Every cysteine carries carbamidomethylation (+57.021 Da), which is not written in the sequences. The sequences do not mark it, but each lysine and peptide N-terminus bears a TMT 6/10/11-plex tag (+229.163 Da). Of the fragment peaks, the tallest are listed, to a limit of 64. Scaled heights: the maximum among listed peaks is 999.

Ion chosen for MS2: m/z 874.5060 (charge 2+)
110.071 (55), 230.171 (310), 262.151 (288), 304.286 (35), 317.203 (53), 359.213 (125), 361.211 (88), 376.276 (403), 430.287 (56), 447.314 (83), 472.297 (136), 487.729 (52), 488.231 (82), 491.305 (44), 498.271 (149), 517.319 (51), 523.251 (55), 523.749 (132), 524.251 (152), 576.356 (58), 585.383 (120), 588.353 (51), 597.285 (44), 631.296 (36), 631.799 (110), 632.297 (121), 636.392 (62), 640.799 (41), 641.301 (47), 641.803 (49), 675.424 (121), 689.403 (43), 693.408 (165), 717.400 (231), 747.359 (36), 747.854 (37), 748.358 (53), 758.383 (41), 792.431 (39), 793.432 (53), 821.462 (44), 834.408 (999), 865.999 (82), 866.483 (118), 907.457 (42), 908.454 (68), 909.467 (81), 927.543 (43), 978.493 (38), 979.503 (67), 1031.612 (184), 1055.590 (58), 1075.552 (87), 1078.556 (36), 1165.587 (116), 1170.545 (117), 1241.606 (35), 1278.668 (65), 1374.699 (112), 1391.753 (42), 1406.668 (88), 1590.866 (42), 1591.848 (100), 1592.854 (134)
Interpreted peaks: y1 +K = 376.28, y3 +PY = 636.39, y4 +G = 693.41, y5 +Q = 821.46, y7 +PI = 1031.61, b1 +S = 317.20, b2 +L = 430.29, b3 +S = 517.32, b4 +A = 588.35, b5 +E = 717.40, b7 +PI = 927.54, b8 +Q = 1055.59, a5 = 689.40, prec-17^2 = 866.00, intact tag = 230.17
Leading candidate: SLSAEPIQGPYK
Estimated confidence: 99%
Chemical formula: C74[13C]8H132N16[15N]2O23
Calculated mass: 1746.9922 Da
Error: +3.0 ppm
Backbone bonds with an ion: 9 of 11
Specificity: one end was not made by the enzyme
Residues the ladder does not order: P6-I7, P10-Y11

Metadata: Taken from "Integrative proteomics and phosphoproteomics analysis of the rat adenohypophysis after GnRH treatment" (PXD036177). Species sampled: Rattus norvegicus. Experimental condition: material: adenohypophysis; multiplexed conditions: negative control and GnRH (gonadorelin) treated. For digestion, trypsin was used. The spectra come from Q Exactive HF, and fragmentation was by HCD.